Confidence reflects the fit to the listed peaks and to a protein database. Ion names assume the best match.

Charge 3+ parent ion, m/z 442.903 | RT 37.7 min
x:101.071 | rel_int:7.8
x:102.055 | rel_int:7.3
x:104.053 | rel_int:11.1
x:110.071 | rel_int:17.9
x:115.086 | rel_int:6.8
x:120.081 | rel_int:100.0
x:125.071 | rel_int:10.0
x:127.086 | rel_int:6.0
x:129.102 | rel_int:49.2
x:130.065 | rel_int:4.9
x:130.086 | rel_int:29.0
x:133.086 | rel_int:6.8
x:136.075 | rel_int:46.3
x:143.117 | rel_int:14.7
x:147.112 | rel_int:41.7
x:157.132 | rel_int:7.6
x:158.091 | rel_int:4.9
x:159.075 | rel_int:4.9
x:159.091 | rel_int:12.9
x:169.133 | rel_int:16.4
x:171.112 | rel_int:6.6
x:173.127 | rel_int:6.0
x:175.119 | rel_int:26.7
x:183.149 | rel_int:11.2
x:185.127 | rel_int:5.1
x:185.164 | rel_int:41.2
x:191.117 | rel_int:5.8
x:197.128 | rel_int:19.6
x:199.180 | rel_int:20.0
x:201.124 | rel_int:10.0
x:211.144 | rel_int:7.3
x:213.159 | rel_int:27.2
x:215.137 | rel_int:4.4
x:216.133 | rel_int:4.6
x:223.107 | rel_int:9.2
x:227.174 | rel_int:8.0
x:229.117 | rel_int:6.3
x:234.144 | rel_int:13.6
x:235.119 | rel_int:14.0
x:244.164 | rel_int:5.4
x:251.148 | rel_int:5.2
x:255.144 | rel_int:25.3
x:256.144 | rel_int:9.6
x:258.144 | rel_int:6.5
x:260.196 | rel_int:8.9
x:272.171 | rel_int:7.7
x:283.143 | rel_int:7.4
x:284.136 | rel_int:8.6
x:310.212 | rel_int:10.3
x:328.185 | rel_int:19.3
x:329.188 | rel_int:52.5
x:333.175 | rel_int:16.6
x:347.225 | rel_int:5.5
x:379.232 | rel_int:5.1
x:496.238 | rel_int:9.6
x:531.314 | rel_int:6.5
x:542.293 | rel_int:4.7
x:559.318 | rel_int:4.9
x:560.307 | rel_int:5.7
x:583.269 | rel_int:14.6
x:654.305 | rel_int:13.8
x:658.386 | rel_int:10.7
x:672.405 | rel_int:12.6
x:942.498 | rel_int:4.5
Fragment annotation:
- imm E, 102.055
- y1-H2O, 129.102
- y1-NH3, 130.086
- imm Y, 136.075
- y1, 147.112
- a2, 169.133
- b2, 197.128
- y2-H2O, 258.144
- b3, 310.212
- y3, 333.175
- y4, 496.238
- b5-H2O, 542.293
- b5, 560.307
- y5, 583.269
- y6, 654.305
Leading candidate: PVLYSLASYGEK
Match confidence: 99%
Molecular formula: C62H95N13O19 | Matched intensity: 31% | Bonds covered: 8 of 11 | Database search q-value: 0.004 | Measured neutral mass: 1325.687 Da | Order taken from the database: P1-V2, Y4-S5, G10-E11

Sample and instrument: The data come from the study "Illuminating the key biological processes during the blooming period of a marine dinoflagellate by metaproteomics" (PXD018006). Source organism: Prorocentrum donghaiense. Sample details: material: cells (field phytoplankton); setting: coastal sea, dinoflagellate bloom area; extract: tryptic peptides, high-pH reversed-phase fraction. The peptides come from proteins digested with trypsin. Instrument: Q Exactive HF, HCD.